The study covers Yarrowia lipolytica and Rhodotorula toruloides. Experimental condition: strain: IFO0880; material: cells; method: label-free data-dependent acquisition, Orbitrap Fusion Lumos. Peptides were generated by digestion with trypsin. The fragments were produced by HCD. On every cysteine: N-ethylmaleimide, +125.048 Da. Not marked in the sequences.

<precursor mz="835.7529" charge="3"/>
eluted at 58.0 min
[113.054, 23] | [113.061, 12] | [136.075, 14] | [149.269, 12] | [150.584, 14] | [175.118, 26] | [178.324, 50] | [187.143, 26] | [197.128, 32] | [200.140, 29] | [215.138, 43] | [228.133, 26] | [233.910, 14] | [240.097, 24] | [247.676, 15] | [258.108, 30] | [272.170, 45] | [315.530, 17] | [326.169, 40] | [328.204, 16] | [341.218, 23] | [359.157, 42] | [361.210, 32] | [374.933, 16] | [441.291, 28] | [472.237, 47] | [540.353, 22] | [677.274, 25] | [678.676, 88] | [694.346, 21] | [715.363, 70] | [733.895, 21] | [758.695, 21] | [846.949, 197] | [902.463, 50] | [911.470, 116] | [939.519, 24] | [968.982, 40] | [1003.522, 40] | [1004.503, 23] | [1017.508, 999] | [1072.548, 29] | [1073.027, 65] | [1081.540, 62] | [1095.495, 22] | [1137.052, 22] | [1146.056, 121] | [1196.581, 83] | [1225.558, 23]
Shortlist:
- ITEQPDEPEELREPGPSELALR - 0.90
Formula: C107H173N29O40
Precursor error: -1.0 ppm
Bonds covered: 10 of 21
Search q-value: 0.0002
Observed mass: 2504.237 Da
Order taken from the database: P8-E9, E10-E13, P14-L21
Ion assignments: 175.118 y1; 187.143 a2; 197.128 b2-H2O; 215.138 b2; 240.097 internal EQ-H2O; 258.108 internal EQ; 326.169 b3-H2O; 359.157 internal TEQ; 472.237 b4; 733.895 y13++; 846.949 y15++; 902.463 y16-H2O++; 911.470 y16++; 939.519 y9; 968.982 y17++; 1017.508 y18++; 1072.548 y19-H2O++; 1073.027 y19-NH3++; 1081.540 y19++; 1137.052 y20-H2O++; 1146.056 y20++; 1196.581 y21++